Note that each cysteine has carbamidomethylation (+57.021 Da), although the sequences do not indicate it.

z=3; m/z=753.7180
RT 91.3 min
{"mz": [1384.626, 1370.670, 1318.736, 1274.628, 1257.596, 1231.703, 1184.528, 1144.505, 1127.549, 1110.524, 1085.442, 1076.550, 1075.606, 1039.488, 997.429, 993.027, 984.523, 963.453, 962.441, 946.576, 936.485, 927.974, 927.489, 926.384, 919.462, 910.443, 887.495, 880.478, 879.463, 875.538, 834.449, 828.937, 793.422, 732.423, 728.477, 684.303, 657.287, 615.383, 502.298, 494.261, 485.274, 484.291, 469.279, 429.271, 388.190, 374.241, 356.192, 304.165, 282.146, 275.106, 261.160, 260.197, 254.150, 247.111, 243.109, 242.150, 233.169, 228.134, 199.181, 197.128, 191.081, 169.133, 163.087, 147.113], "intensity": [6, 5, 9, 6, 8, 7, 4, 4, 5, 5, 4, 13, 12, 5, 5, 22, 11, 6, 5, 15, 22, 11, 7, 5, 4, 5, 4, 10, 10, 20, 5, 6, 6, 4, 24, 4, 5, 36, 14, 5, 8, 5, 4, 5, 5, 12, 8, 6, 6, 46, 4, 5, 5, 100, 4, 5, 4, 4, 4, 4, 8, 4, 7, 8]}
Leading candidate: CLLN[Deamidated]TSNHSGVEAFIIQNIK
Posterior probability: 75%
Lower-ranked matches: CLLNTSNHSGVEAFIIQNIK selected as M+1 (prob. 25%)
The 1 Da shift has two readings: isotope or deamidation.
Source protein: Glomulin (GLMN, Q92990) | Residues: 406-425 | Taxon: Homo sapiens
Fragment matches for the first candidate: {"615.383": "y5", "728.477": "y6", "875.538": "y7", "946.576": "y8", "502.298": "y4", "374.241": "y3", "1075.606": "y9", "984.523": "y18-H2O++", "927.974": "y17-H2O++", "879.463": "y16++", "1318.736": "y12", "147.113": "y1", "485.274": "y4-NH3", "356.192": "IQN internal", "1231.703": "y11", "828.937": "y15++", "1384.626": "b13", "260.197": "y2", "484.291": "y4-H2O", "657.287": "b12++", "684.303": "b13-NH3++", "1184.528": "b11", "469.279": "IIQN internal"}

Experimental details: The sample derives from Homo sapiens. Sample details: strain: NB4; material: cells; medium: RPMI-1640; method: label-free nanoLC-MS/MS, Q Exactive, Top10 HCD. Peptides were generated by digestion with trypsin. Ions fragmented via HCD.